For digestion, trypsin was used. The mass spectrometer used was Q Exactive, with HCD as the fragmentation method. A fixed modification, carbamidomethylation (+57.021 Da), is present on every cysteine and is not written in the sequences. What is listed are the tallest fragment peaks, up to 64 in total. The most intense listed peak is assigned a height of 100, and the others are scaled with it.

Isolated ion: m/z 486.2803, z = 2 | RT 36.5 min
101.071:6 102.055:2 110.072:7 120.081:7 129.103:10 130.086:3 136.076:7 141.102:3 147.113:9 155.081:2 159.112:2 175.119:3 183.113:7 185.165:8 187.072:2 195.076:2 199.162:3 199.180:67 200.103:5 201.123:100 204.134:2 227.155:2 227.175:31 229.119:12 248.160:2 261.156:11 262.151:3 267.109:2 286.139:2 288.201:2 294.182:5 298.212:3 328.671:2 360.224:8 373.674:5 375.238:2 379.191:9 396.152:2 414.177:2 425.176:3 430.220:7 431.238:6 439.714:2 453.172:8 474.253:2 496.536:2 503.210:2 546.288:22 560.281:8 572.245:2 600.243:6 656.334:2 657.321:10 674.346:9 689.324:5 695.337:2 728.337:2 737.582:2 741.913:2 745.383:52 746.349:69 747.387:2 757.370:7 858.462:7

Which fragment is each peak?
147.113 y1 +K, 204.134 y2 +G, 261.156 y3 +G, 360.224 y4 +V, 546.288 y6 +GE, 674.346 y7 +Q, 745.383 y8 +A, 858.462 y9 +L, 227.175 b2 +LL, 298.212 b3 +A, 129.103 y1-18, 130.086 y1-17, 656.334 y7-18, 657.321 y7-17, 328.671 y7-18^2+, 199.180 a2, 286.139 internal-GEV, 101.071 immonium Q, 102.055 immonium E

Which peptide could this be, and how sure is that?
LLAQGEVGGK (99%)

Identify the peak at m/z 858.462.
The peak at m/z 858.462 is the ion y9, which here means the last 9 residues (LAQGEVGGK), charge 1+.

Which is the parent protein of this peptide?
Golgi associated kinase 1A (KRBOX1, A0A1D5R1G7), residues 271 to 280.